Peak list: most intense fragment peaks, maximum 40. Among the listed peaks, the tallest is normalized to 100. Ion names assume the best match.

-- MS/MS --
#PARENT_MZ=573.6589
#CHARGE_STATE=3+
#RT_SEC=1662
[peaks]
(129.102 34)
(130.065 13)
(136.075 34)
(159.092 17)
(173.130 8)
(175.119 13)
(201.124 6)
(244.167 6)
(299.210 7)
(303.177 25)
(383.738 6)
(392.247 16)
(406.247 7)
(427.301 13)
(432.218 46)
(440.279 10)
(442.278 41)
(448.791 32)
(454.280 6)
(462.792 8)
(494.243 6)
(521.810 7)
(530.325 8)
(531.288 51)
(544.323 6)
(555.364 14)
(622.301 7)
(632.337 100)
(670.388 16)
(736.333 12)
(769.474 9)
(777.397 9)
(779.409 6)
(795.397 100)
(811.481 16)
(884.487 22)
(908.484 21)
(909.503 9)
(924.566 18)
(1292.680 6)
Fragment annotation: Imm-Y at 136.075, Imm-W at 159.092, internal TV-CO at 173.130, y1 at 175.119, internal TV at 201.124, b3 at 299.210, y3 at 303.177, b7^2 at 406.247, b4 at 427.301, y4 at 432.218, b8-NH3^2 at 454.280, b8^2 at 462.792, y5 at 531.288, b9^2 at 544.323, y6 at 632.337, y7-H2O at 777.397, y7 at 795.397, b7 at 811.481, y8 at 908.484, b8 at 924.566, y11 at 1292.680
Top candidate: KGIKPTWLYTVEGAR
ID confidence: near certain, 99%
Other candidates: none found
Mods: none
Elemental formula: C80H127N21O21
Precursor error: +1.9 ppm
Matched intensity: 65%
Bond coverage: 9 of 14
Protein match: DUF4340 domain-containing protein (Amuc_0006, B2UL64)
Order taken from the database: K1-I3, P5-W7, G13-A14

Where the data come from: Sample: Akkermansia muciniphila ATCC BAA-835. Experimental condition: strain: MucT (ATCC BAA-835); material: cells; medium: basal medium; treatment: vehicle control; time: 12 h. enzyme=trypsin. The instrument in this experiment was Orbitrap Exploris 480; ions were fragmented by HCD.